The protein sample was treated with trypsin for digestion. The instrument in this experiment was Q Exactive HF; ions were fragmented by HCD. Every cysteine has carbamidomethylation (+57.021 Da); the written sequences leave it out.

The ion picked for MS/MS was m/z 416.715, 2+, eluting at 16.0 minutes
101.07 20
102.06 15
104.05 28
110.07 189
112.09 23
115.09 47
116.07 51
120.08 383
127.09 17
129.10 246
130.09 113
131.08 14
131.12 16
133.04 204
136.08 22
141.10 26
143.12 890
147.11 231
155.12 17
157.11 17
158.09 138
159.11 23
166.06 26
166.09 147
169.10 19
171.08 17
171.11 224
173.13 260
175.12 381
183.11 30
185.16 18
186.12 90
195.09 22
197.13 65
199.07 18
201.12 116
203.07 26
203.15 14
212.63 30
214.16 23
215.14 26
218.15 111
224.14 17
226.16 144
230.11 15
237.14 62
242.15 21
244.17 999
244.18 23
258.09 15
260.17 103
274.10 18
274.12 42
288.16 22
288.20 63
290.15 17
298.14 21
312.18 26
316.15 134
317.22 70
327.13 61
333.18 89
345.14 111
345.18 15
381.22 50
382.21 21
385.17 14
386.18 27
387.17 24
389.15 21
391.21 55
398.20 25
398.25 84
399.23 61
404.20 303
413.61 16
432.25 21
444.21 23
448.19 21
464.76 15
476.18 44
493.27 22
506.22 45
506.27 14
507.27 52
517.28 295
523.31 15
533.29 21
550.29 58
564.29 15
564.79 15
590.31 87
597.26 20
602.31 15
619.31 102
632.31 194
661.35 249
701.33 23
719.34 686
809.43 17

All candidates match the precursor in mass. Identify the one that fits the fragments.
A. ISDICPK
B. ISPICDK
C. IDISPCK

(A)
Matching b and y ions: 8 for A, 4 for B and 3 for C.

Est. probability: 99%
Fragment annotation:
- 147.11: y1
- 244.17: y2
- 404.20: y3
- 517.28: y4
- 632.31: y5
- 719.34: y6
- 201.12: b2
- 316.15: b3
- 129.10: y1-H2O
- 130.09: y1-NH3
- 226.16: y2-H2O
- 386.18: y3-H2O
- 387.17: y3-NH3
- 701.33: y6-H2O
- 183.11: b2-H2O
- 298.14: b3-H2O
- 173.13: a2
- 288.16: a3
- 389.15: int(DIC)
- 476.18: int(SDIC)
- 133.04: imm. C(cam)